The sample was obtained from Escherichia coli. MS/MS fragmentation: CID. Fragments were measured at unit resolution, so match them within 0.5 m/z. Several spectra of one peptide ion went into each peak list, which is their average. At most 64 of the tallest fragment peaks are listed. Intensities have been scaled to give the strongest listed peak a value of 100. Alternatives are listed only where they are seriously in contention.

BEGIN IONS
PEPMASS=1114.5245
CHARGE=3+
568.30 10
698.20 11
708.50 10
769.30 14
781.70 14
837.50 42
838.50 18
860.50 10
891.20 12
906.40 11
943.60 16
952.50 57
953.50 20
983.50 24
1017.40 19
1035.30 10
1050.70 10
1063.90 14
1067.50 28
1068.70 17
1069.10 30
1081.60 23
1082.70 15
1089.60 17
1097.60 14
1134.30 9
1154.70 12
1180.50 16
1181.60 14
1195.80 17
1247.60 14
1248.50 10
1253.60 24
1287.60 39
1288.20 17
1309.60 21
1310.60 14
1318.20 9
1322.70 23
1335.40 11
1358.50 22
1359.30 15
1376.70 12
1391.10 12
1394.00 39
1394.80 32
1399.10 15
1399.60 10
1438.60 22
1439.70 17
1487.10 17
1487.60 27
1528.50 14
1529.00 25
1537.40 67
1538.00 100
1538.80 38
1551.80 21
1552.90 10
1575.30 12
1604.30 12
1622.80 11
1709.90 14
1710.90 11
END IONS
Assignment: HMTADAAAHEVIEGQASALEELDDEYLKER
Est. probability: 99%
Mods: none
Calculated monoisotopic mass: 3340.5518 Da
Annotation:
- b7, 698.20
- y5, 708.50
- b8, 769.30
- b15^2, 781.70
- y6, 837.50
- y6 M+1, 838.50
- b17^2, 860.50
- y15^2, 891.20
- b9, 906.40
- b19-18^2, 943.60
- y7, 952.50
- y7 M+1, 953.50
- y17^2, 983.50
- b10-18 or b20^2, 1017.40
- b10, 1035.30
- y8, 1067.50
- y8 M+1, 1068.70
- y29^3, 1069.10
- b21^2, 1081.60
- y9, 1180.50
- y9 M+1, 1181.60
- b23^2, 1195.80
- b12, 1247.60
- b12 M+1, 1248.50
- y22^2, 1287.60
- y10, 1309.60
- y10 M+1, 1310.60
- y23^2, 1322.70
- b13, 1376.70
- y25^2, 1394.00
- b26^2, 1399.10
- y11, 1438.60
- y11 M+1, 1439.70
- y28^2, 1537.40
- y12, 1551.80
- y12 M+1, 1552.90
- b29-18^2, 1575.30
- y13, 1622.80
- y14, 1709.90
- y14 M+1, 1710.90